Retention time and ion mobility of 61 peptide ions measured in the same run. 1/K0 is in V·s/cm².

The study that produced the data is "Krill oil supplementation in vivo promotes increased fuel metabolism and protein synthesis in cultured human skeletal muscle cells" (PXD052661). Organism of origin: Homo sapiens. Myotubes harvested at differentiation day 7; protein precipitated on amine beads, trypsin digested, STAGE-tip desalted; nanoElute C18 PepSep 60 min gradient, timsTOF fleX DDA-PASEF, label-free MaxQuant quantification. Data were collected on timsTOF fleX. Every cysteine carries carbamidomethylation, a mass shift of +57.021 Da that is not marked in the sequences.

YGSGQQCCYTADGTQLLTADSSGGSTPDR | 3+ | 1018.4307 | 27.0 min | 1.054
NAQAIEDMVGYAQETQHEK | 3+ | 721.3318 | 27.8 min | 0.885
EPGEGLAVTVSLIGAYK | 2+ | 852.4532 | 44.9 min | 0.974
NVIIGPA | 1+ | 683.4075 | 24.3 min | 1.085
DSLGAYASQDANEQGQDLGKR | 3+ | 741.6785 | 18.1 min | 0.892
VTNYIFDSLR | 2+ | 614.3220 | 33.1 min | 0.860
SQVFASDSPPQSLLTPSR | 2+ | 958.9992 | 39.6 min | 1.032
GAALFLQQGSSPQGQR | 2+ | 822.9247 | 22.9 min | 0.964
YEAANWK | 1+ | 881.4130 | 11.4 min | 1.241
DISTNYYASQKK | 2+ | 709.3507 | 11.7 min | 0.919
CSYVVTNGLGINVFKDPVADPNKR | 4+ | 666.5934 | 35.0 min | 0.856
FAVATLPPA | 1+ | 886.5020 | 34.7 min | 1.243
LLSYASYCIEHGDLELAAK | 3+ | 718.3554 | 33.6 min | 0.863
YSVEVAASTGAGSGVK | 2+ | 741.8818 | 18.2 min | 0.911
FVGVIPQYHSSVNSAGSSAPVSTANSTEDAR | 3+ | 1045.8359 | 26.5 min | 0.958
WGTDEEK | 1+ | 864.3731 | 8.3 min | 1.201
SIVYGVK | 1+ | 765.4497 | 14.5 min | 1.146
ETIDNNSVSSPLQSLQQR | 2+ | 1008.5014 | 28.8 min | 1.045
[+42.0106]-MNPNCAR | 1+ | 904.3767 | 12.0 min | 1.214
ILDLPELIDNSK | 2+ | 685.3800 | 43.6 min | 0.879
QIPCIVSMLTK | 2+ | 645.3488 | 41.7 min | 0.870
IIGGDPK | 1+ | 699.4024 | 8.1 min | 1.092
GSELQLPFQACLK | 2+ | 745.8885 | 39.6 min | 0.914
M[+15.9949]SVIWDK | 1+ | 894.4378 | 17.3 min | 1.235
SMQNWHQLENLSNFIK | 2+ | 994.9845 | 39.3 min | 1.054
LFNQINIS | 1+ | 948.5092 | 33.9 min | 1.268
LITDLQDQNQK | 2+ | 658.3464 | 16.6 min | 0.855
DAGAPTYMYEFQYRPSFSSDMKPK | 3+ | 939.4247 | 33.8 min | 0.950
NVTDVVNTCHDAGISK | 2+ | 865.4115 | 17.3 min | 1.006
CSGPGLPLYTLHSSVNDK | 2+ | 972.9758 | 27.7 min | 1.048
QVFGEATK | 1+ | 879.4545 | 10.4 min | 1.246
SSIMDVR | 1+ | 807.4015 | 15.3 min | 1.190
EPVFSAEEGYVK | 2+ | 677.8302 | 24.1 min | 0.884
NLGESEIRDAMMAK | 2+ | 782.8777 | 23.6 min | 0.991
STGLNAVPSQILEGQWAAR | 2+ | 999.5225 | 42.4 min | 1.039
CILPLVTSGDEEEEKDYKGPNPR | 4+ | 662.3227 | 26.8 min | 0.861
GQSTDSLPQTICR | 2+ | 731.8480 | 18.0 min | 0.896
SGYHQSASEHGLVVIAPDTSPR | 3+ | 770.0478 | 19.7 min | 0.855
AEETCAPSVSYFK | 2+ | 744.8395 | 22.8 min | 0.895
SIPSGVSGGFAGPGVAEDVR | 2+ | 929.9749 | 29.5 min | 1.013
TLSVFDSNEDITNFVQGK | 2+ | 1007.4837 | 44.0 min | 1.050
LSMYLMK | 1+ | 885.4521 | 26.5 min | 1.253
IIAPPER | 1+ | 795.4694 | 12.6 min | 1.173
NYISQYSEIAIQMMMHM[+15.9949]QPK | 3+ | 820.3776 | 48.3 min | 0.953
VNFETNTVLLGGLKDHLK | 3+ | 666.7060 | 33.3 min | 0.865
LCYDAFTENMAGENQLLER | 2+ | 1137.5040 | 39.3 min | 1.119
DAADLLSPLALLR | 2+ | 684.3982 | 58.2 min | 0.882
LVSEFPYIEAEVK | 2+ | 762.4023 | 37.5 min | 0.935
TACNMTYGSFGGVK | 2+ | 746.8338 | 21.6 min | 0.912
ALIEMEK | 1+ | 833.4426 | 17.6 min | 1.217
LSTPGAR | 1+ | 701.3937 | 13.6 min | 1.100
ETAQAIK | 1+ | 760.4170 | 2.6 min | 1.140
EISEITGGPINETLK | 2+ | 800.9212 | 29.2 min | 0.957
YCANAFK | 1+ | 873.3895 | 10.5 min | 1.231
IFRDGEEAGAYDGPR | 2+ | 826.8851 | 14.9 min | 0.942
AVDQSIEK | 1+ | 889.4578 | 8.1 min | 1.238
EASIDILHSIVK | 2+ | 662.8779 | 34.6 min | 0.890
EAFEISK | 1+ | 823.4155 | 15.2 min | 1.182
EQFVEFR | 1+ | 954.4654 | 22.1 min | 1.267
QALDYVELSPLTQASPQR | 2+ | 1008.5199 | 37.7 min | 1.057
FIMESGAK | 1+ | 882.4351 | 14.2 min | 1.246